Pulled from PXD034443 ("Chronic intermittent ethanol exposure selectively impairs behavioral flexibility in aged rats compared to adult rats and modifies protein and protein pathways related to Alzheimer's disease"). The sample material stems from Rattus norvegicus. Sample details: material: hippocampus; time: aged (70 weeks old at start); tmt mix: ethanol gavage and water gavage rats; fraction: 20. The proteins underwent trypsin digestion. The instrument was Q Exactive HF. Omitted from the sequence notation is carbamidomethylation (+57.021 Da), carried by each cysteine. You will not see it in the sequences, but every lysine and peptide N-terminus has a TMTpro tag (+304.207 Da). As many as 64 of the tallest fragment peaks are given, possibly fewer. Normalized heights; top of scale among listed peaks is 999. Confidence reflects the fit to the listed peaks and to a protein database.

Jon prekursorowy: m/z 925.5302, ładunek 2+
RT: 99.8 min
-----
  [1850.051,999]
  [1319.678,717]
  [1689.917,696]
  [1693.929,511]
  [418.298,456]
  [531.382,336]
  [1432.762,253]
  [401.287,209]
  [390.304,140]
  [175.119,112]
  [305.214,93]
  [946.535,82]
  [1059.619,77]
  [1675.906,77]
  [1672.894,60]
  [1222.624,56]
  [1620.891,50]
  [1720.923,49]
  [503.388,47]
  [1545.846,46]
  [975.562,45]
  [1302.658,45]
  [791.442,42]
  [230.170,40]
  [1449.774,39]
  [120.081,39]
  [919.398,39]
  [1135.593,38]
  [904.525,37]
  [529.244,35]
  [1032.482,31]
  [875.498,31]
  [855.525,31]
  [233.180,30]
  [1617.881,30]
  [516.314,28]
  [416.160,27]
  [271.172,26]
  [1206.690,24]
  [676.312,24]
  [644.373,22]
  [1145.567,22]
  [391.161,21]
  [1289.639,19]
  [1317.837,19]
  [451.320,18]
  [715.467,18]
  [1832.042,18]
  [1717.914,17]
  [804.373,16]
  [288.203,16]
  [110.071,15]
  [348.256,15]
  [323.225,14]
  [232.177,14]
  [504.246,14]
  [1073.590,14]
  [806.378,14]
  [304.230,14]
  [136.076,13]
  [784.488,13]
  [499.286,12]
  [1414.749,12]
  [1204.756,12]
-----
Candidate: LLPSCALFQDLIR
Match probability: 99%
PTMs: only the fixed ones; Formula: C78[13C]7H141N19[15N]2O22S; Matched intensity: 68%; Backbone bonds with an ion: 12 of 12; Source protein: Polyprenal reductase (Srd5a3, Q5RJM1); Order not shown by the fragments: none
Peak annotations:
1850.051  prec
1319.678  y11
418.298  b1
531.382  b2
1432.762  y12
401.287  y3
390.304  a1
175.119  y1
305.214  whole tag
946.535  b6
1059.619  b7
1222.624  y10
503.388  a2
975.562  y8
1302.658  y11-NH3
791.442  y6
1449.774  b10
120.081  Imm-F
1135.593  y9
904.525  y7
529.244  int PSCAL
875.498  b5
516.314  y4
416.160  int PSCA
1206.690  b8
676.312  int PSCALF
644.373  y5
391.161  int FQD
715.467  b4
288.203  y2
504.246  int LFQD
499.286  y4-NH3
1414.749  y12-H2O